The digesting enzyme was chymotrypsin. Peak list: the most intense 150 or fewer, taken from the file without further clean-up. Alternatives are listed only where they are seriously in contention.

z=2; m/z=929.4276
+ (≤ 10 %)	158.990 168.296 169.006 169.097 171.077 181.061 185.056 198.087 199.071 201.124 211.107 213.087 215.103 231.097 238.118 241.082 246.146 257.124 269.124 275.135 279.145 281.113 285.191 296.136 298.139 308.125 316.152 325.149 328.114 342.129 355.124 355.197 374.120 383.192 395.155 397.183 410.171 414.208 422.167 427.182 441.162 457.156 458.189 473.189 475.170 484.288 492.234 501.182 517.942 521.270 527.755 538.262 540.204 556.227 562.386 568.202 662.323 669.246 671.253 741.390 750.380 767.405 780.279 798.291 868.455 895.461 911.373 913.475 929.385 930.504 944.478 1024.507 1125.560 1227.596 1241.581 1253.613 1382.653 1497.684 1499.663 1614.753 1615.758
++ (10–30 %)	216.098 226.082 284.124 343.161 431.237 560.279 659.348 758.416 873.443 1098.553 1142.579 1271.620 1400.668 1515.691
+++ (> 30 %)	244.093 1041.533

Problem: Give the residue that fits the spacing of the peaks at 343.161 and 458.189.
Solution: Gap 115.028: aspartate (D), residue mass 115.027.

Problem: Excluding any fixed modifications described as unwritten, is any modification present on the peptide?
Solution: No modifications to list.

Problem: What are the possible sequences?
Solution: {"NEVDEETPADVVERQQ": "99%"}

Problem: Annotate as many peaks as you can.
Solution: int. PA (169.097); int. ET-H2O (213.087); int. VD (215.103); a2 (216.098); b2-H2O (226.082); int. ET (231.097); b2 (244.093); y2-H2O (257.124); y2 (275.135); int. PAD (284.124); b3-H2O (325.149); b3 (343.161); int. DEE (374.120); int. PADV (383.192); y3-NH3 (414.208); y3 (431.237); b4-NH3 (441.162); b4 (458.189); int. EVDE (473.189); int. DEET (475.170); int. VVER (484.288); y9 2+ (521.270); y4 (560.279); y5 (659.348); y6-NH3 (741.390); y6 (758.416); y7 (873.443); y8 (944.478); y9-NH3 (1024.507); y9 (1041.533); y10-NH3 (1125.560); y10 (1142.579); y11-H2O (1253.613); y11 (1271.620); y12-H2O (1382.653); y12 (1400.668); y13-H2O (1497.684); y13 (1515.691); y14 (1614.753)